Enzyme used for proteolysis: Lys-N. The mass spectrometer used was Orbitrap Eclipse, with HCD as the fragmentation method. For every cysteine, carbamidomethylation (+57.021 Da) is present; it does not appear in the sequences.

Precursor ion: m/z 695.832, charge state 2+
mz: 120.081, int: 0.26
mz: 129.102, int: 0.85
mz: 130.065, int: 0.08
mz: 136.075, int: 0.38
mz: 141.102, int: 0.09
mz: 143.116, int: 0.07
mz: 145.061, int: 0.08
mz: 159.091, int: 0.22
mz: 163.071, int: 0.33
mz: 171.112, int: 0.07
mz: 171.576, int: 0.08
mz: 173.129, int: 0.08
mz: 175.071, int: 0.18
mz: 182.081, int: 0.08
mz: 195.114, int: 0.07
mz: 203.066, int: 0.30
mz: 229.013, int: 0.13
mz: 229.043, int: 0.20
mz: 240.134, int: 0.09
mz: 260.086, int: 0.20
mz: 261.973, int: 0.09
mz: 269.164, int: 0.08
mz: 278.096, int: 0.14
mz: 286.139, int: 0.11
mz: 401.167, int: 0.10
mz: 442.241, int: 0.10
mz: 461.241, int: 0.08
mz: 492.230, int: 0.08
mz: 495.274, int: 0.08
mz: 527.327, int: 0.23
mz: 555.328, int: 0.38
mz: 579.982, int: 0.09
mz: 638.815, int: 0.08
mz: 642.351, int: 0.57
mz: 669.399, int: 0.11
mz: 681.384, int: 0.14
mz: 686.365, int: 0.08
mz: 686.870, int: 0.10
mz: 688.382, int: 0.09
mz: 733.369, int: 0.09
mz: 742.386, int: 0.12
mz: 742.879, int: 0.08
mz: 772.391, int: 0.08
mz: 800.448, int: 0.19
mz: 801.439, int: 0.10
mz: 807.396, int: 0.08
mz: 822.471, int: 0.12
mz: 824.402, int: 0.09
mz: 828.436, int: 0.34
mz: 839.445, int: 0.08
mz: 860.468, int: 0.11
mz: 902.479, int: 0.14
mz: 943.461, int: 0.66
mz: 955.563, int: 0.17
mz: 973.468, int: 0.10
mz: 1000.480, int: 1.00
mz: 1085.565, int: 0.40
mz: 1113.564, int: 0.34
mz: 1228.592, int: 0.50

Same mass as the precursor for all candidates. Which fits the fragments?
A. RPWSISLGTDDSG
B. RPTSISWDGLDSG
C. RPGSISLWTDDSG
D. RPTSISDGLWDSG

RPTSISWDGLDSG, choice B.

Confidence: 99%
Marked peaks:
m/z 143.116: internal GL-CO
m/z 145.061: y2-H2O+
m/z 159.091: Imm-W
m/z 163.071: y2+
m/z 171.112: internal GL
m/z 175.071: internal DS-CO
m/z 203.066: internal DS
m/z 260.086: y3-H2O+
m/z 278.096: y3+
m/z 286.139: internal PTS
m/z 401.167: internal DGLD
m/z 442.241: b4+
m/z 492.230: b9-NH3++
m/z 527.327: a5+
m/z 555.328: b5+
m/z 642.351: b6+
m/z 828.436: b7+
m/z 943.461: b8+
m/z 1000.480: b9+
m/z 1085.565: a10+
m/z 1113.564: b10+
m/z 1228.592: b11+